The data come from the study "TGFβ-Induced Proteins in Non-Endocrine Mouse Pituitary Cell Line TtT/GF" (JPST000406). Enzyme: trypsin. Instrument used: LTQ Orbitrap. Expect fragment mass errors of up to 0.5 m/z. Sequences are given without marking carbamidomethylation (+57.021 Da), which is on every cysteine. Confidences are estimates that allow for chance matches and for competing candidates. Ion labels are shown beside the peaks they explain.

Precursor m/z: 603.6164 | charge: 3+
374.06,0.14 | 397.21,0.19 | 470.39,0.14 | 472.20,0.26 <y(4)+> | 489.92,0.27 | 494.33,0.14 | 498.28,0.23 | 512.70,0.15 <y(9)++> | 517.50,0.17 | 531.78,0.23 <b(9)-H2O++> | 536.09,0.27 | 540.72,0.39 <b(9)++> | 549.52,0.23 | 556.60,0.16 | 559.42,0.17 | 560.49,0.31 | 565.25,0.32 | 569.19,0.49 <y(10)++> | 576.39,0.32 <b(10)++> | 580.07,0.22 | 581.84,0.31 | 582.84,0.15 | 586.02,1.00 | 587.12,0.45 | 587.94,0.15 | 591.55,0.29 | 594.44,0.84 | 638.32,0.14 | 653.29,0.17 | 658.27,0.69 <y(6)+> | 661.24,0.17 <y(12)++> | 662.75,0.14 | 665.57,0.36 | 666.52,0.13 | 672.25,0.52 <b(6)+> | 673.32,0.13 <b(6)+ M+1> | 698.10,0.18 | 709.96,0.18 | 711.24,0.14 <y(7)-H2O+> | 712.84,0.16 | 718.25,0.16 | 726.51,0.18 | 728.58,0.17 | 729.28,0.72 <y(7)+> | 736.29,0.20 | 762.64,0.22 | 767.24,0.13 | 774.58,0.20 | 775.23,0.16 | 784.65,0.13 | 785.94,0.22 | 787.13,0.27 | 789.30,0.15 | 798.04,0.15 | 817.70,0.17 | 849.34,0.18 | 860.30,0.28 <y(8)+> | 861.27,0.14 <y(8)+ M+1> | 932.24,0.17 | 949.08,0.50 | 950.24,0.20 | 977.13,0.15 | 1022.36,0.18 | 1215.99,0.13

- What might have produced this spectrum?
  LNMEAINYMAADGDFK(+6)
How sure: secure, 99%

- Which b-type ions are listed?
  b6, b9 and b10.

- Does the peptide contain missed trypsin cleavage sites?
  None present.

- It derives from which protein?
  Galectin-1 (Lgals1, P16045), residues 113 to 128.